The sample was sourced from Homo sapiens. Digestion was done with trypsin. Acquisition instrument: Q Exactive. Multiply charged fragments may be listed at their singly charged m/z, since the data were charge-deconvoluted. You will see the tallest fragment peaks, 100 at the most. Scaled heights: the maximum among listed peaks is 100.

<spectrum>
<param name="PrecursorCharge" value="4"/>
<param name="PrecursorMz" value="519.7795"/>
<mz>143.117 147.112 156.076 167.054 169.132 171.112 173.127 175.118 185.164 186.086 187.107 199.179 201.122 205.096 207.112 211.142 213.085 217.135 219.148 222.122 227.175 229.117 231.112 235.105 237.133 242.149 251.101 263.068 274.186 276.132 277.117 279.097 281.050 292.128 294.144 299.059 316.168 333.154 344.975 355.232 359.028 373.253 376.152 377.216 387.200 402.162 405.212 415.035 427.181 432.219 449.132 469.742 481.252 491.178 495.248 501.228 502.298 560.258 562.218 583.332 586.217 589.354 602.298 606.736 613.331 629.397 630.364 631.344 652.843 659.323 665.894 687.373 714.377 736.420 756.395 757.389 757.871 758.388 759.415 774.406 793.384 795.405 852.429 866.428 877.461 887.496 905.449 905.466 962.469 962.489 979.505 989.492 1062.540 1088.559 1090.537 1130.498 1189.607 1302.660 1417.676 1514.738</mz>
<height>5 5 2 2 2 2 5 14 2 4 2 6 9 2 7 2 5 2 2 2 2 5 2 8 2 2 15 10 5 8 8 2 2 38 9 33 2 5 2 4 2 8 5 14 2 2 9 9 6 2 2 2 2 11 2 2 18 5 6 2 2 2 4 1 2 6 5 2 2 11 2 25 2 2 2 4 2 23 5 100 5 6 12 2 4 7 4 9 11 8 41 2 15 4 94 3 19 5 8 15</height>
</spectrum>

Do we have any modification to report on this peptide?
No modification to report.

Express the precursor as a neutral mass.
Applying (m/z − 1.00728) × 4 yields 2075.089 Da.

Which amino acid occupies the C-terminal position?
Arginine [R].

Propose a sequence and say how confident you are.
LDGHHVVFGQVISGQEVVR
Confidence: 0.99

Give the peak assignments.
  774.406 y7
  1090.537 b10
  687.373 y6
  758.388 b7
  1189.607 b11
  502.298 y4
  1062.540 a10
  175.118 y1
  852.429 b16++
  659.323 b6
  905.466 b8
  201.122 a2
  373.253 y3
  962.489 b9
  887.496 y8
  630.364 y5
  274.186 y2
  333.154 internal FGQ
  229.117 b2
  560.258 b5
  757.389 y7-NH3
  186.086 internal GQ
  877.461 a8
  613.331 y5-NH3
  205.096 internal FG
  756.395 y7-H2O
  402.162 internal SGQE
  237.133 internal HV
  432.219 internal VFGQ

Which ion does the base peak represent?
m/z 774.406, ion y7, the last 7 residues (SGQEVVR), charge 1+.

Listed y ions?
y1, y2, y3, y4, y5, y6, y7 and y8.